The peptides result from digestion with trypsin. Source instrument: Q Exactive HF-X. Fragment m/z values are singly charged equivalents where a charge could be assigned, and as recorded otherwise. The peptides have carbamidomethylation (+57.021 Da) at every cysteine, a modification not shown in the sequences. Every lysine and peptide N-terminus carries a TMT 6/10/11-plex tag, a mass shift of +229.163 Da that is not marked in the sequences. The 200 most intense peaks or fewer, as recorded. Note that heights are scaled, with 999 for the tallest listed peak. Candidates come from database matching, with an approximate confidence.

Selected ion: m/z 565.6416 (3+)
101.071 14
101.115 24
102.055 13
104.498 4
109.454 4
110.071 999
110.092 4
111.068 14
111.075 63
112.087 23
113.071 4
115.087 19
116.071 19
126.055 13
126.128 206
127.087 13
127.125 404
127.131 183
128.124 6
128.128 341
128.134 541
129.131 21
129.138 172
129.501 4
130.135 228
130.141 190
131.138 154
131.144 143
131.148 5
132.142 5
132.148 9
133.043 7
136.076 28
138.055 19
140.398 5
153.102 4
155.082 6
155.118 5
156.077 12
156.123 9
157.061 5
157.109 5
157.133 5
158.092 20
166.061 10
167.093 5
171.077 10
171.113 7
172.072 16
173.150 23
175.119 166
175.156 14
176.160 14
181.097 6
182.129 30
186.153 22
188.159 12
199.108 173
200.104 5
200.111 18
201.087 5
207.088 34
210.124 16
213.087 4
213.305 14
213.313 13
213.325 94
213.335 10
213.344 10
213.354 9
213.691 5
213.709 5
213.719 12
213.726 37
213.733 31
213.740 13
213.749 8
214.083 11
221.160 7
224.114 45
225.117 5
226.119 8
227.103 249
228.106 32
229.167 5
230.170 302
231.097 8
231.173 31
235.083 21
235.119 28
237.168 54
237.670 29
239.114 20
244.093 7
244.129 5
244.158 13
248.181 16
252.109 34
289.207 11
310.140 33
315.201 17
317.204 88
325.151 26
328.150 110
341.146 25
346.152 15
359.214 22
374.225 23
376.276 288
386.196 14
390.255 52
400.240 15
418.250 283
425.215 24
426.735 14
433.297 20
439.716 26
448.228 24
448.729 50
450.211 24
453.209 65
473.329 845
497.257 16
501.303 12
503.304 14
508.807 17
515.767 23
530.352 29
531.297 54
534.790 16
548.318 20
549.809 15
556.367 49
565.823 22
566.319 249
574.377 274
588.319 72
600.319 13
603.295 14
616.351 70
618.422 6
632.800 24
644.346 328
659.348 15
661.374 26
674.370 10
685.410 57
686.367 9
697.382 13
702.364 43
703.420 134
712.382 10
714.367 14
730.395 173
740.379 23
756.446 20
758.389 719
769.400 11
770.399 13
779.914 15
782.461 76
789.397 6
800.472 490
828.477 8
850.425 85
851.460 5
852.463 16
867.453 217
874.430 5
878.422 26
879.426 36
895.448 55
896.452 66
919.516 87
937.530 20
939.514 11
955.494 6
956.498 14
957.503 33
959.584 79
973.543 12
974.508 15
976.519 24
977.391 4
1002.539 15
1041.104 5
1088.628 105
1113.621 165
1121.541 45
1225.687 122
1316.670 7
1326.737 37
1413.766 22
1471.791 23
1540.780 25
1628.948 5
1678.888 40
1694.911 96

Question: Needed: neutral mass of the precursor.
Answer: 1693.903 Da = 3 × (m/z − 1.00728).

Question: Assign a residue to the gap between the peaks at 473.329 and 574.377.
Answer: A difference of 101.048 is observed; it matches threonine (T), residue mass 101.048.

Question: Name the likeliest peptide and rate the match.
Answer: {"STPENHPETPK": "very high, 99%"}

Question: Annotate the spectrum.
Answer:
102.055: imm. E
110.071: imm. H
111.075: imm. H M+1
126.128: tag reporter
127.125: tag reporter
127.131: tag reporter
128.124: tag reporter
128.128: tag reporter
128.134: tag reporter
129.131: tag reporter
129.138: tag reporter
130.135: tag reporter
130.141: tag reporter
131.138: tag reporter
131.144: tag reporter
131.148: tag reporter
132.142: tag reporter M+1
132.148: tag reporter M+1
171.113: internal TP-CO
181.097: internal TP-H2O
199.108: internal TP
200.111: internal TP M+1
213.087: internal ET-H2O
224.114: internal NH-CO
225.117: internal NH-CO M+1
227.103: internal PE
228.106: internal PE M+1
230.170: whole tag
231.097: internal ET
231.173: whole tag M+1
235.119: internal HP
237.168: y2²⁺
237.670: y2²⁺ M+1
244.093: internal EN
252.109: internal NH
289.207: a1
310.140: internal TPE-H2O
317.204: b1
328.150: internal TPE
341.146: internal PEN
376.276: y1
390.255: a2
400.240: b2-H2O
418.250: b2
439.716: b6-NH3²⁺
448.228: b6²⁺
473.329: y2
556.367: y3-H2O
574.377: y3
616.351: a4
644.346: b4
685.410: y4-H2O
703.420: y4
730.395: a5
740.379: b5-H2O
758.389: b5
782.461: y5-H2O
800.472: y5
867.453: a6
878.422: b6-NH3
895.448: b6
919.516: y6-H2O
937.530: y6
1121.541: b8
1694.911: precursor

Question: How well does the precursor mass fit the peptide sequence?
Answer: -0.7 ppm, based on a calculated m/z of 565.6420.